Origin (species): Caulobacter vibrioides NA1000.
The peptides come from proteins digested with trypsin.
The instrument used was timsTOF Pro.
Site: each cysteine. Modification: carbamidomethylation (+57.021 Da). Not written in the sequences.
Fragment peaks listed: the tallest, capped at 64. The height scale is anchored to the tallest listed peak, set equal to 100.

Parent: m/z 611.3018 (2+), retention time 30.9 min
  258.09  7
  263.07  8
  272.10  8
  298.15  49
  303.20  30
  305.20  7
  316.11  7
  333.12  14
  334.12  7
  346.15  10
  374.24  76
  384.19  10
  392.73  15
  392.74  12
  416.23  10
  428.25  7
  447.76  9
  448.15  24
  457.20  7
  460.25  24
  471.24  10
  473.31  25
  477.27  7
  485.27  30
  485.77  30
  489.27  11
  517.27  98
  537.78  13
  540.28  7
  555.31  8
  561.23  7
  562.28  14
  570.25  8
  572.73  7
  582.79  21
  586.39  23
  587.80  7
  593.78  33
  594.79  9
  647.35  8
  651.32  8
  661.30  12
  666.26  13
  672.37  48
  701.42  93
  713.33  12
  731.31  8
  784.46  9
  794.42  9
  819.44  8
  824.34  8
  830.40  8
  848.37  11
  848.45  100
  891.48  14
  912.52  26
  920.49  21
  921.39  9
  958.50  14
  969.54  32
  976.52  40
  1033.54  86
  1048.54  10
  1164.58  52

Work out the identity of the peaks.
y3+ 303.20 | y4+ 374.24 | y5+ 473.31 | y6+ 586.39 | y7+ 701.42 | y8+ 848.45 | y9++ 460.25 | y10+ 976.52 | y11+ 1033.54 | y11++ 517.27 | y12+ 1164.58 | y12++ 582.79 | b9+ 848.37 | y8-CH4SO+ 784.46 | y10-CH4SO+ 912.52 | y10-H2O+ 958.50 | y11-CH4SO+ 969.54 | int GGAM(+15.99) 333.12

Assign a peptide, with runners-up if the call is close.
#1 GMGGAM(+15.99)DLVAGVK, probability 99%